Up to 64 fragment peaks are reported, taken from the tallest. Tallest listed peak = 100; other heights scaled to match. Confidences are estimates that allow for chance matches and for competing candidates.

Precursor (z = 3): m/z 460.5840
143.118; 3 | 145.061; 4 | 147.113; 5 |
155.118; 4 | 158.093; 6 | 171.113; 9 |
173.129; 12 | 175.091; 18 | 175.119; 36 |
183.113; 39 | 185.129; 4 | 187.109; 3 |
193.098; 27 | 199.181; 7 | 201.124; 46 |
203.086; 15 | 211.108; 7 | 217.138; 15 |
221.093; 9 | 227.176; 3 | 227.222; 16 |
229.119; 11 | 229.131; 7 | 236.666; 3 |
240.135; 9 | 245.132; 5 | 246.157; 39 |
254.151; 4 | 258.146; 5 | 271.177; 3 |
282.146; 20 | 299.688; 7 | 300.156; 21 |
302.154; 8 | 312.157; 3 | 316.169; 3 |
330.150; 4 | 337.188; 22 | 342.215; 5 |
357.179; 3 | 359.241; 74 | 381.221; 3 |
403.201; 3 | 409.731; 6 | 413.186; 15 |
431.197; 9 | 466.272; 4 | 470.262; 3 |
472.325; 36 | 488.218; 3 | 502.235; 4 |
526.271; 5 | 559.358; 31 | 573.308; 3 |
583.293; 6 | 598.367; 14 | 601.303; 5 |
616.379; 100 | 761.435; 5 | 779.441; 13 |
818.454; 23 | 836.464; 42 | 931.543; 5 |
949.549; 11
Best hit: EVAMLGYGSLIAR - 99%
Modified residues: none | Formula: C61H102N16O18S | Calculated mass: 1378.7279 Da | Share of listed intensity explained: 86% | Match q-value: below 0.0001 | Protein match: Vitellogenin 4 precursor (vtg4, A0A8M1NAN4) | Precursor neutral mass: 1378.730 Da
Ions assigned:
616.379,y6
359.241,y3
201.124,a2
836.464,y8
246.157,y2
175.119,y1
472.325,y4
559.358,y5
193.098,int. GY-CO
818.454,y8-H2O
300.156,b3
282.146,b3-H2O
175.091,int. AM-CO
413.186,b4-H2O
217.138,int. ML-CO
203.086,int. AM
598.367,y6-H2O
779.441,y7
949.549,y9
229.119,b2
240.135,int. GSL-H2O
171.113,int. VA
431.197,b4
221.093,int. GY
302.154,int. VAM
229.131,y2-NH3
211.108,b2-H2O
199.181,int. LI-CO
299.688,y6-H2O^2+
583.293,b6-H2O
409.731,y8-H2O^2+
158.093,y1-NH3
761.435,y7-H2O
245.132,int. ML
526.271,b5-H2O
342.215,y3-NH3
931.543,y9-H2O
601.303,b6
258.146,int. GSL
145.061,int. GS
466.272,y9-H2O^2+
185.129,int. IA
143.118,int. VA-CO
227.176,int. LI
403.201,a4
316.169,int. AML
381.221,y7-H2O^2+
236.666,y4^2+
271.177,y5-H2O^2+
573.308,a6

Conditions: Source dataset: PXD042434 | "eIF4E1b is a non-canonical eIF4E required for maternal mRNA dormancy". The biological material was derived from Danio rerio. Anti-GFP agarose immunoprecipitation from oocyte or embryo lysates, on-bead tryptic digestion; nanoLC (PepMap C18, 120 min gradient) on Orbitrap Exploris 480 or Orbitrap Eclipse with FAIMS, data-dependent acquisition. Digested with trypsin. Peptides were fragmented with HCD.